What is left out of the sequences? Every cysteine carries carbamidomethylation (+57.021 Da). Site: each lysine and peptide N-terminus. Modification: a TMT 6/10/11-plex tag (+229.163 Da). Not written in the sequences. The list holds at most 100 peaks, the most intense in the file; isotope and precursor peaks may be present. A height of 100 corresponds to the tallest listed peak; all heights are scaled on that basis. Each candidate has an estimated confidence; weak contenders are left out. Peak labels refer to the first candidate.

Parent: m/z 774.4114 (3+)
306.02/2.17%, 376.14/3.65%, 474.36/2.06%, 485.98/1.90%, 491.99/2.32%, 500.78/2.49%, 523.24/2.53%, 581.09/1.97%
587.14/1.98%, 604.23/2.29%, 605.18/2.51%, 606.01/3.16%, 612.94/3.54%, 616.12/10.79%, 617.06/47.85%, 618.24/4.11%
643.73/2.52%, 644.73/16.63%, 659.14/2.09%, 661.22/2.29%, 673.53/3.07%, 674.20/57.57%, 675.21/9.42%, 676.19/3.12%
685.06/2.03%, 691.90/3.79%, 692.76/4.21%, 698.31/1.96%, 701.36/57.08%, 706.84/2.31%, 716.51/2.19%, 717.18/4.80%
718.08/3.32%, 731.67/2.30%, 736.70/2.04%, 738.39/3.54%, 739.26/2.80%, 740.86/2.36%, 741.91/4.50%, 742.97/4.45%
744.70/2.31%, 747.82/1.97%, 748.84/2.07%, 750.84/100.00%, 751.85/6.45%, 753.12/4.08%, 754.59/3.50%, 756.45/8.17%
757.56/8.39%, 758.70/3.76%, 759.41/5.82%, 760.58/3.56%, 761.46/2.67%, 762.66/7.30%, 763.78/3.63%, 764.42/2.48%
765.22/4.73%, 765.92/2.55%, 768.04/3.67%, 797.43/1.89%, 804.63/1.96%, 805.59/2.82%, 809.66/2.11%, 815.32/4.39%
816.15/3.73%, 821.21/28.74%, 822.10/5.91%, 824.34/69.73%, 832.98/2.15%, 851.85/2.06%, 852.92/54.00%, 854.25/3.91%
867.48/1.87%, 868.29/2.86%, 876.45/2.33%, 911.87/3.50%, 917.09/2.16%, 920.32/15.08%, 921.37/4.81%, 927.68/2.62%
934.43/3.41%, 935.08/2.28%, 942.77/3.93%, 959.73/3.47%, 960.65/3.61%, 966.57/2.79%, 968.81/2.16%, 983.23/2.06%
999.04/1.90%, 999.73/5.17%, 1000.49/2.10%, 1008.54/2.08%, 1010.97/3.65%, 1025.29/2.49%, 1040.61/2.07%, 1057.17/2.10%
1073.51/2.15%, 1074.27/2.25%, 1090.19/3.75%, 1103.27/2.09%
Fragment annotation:
- y2 +MR, 306.02
- y5 +PTL, 617.06
- y6 +G, 674.20
- y7 +F, 821.21
- y8 +V, 920.32
- b4, 717.18
- b9++, 616.12
- b10++ +G, 644.73
- b11++ +I, 701.36
- b12++ +V, 750.84
- b13++ +F, 824.34
- b14++ +G, 852.92
- y5 iso1, 618.24
- y6 iso1, 675.21
- y7 iso1, 822.10
- y8 iso1, 921.37
Best hit: ENLMSAENLGIVFGPTLMR [almost certain, 99%]
Mass error: +0.1 ppm; Intensity explained: 65%; Bond coverage: 8 of 18; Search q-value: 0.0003; Precursor neutral mass: 2320.212 Da; Order taken from the database: E1-M4, S5-L9, P15-L17, M18-R19

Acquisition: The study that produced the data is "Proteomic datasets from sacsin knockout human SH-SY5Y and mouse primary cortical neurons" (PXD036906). Source species: Mus musculus. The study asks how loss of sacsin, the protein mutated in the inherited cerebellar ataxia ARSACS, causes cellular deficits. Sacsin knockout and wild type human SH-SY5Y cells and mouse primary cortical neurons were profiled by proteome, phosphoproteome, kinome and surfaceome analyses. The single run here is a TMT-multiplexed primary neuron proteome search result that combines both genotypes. Proteolysis: trypsin. The peptide ions were fragmented by CID. Fragments were measured at unit resolution, so match them within 0.5 m/z.